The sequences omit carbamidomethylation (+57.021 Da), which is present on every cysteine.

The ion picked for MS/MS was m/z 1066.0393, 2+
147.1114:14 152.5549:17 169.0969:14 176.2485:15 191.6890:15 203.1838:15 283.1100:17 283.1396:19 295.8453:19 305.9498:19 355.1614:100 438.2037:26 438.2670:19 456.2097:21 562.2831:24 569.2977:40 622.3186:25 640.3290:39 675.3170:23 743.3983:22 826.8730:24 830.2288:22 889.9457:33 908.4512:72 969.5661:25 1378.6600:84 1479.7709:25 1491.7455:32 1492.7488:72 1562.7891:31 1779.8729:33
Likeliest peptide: PAADTLAIADQGVGFAANDSVK, probability 90%
Mods: none
Backbone bonds with an ion: 9 of 21
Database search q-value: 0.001
From protein: Tetratricopeptide repeat protein (B9G79_02425, A0A1Z3N516)
Position in protein: 185-206
Organism: Bdellovibrio bacteriovorus
Order not fixed by the main ion series: P1-A2, A3-D4, A9-V13, G14-A17, N18-V21
Peak annotations: 147.1114 is y1 | 169.0969 is b2 | 355.1614 is b4 | 438.2037 is b5-H2O | 456.2097 is b5 | 562.2831 is y5 | 569.2977 is b6 | 622.3186 is b7-H2O | 640.3290 is b7 | 908.4512 is y9 | 1378.6600 is y14 | 1491.7455 is y15 | 1562.7891 is y16

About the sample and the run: The sample: organism: Bdellovibrio bacteriovorus; material: cells; extract: whole cell extract; method: Q Exactive, HCD, 120 min gradient. Digested with trypsin. Ions fragmented via HCD.